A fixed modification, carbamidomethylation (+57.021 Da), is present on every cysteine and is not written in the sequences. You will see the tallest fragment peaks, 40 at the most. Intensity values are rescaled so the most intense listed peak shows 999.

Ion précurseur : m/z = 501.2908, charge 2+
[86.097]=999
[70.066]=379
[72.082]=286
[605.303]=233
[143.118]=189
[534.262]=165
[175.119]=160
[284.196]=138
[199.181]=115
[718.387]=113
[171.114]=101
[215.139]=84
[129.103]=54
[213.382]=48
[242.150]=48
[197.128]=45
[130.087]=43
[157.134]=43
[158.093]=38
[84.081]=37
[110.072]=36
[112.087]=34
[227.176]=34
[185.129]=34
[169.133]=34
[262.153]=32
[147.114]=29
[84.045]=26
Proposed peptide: GIILAGGSGTR 65%; alternatively GIILAGGTGSR 20%
Another sequence also explains some of the peaks.
Peak identities (best match):
86.097: immonium L/I
112.087: immonium R-17
143.118: a2
157.134: internal LA-28
158.093: y1-17
171.114: b2
175.119: y1
185.129: internal LA
199.181: internal II-28
227.176: internal II
242.150: internal LAG
284.196: b3
534.262: y6
605.303: y7
718.387: y8

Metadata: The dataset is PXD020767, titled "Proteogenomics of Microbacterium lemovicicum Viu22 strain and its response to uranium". The sample analysed here came from Microbacterium sp. LEw-1055. Sample conditions: strain: Viu22. The sample was digested using trypsin. Run on Q Exactive HF.